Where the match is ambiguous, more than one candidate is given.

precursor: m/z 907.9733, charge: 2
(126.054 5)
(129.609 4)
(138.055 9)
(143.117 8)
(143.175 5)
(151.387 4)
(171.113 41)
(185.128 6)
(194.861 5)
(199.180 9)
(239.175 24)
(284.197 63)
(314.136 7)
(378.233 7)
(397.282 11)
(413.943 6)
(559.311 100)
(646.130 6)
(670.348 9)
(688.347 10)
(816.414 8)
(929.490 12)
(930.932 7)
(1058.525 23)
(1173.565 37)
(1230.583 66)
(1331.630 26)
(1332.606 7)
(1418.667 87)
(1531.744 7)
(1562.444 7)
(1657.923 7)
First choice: VALLSTGN(+0.98)ELQEPSEVK, probability 0.98
Modifications: deamidation on N8
Cleavages seen: 11 of 16
Order not shown by the fragments: V1-A2, P13-K17
Explained peaks:
m/z 559.311: y5
m/z 688.347: y6 +E
m/z 816.414: y7 +Q
m/z 929.490: y8 +L
m/z 1058.525: y9 +E
m/z 1173.565: y10 +N(+0.98)
m/z 1230.583: y11 +G
m/z 1331.630: y12 +T
m/z 1418.667: y13 +S
m/z 1531.744: y14 +L
m/z 171.113: b2 +VA
m/z 284.197: b3 +L
m/z 397.282: b4 +L
m/z 670.348: y6-H2O
m/z 143.117: a2
m/z 185.128: internal-AL
m/z 314.136: internal-EPS

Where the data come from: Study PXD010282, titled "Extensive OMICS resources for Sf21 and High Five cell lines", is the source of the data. The study's record names Spodoptera frugiperda and Trichoplusia ni. The sample: strain: High Five; material: cells; extract: tryptic peptides, high pH reversed-phase prefractionated; method: MaxQuant Andromeda peak list, HCD FTMS. Protein cleavage by trypsin. These are deconvoluted peaks, so an ion of higher charge, the precursor included, can appear at its 1+ m/z.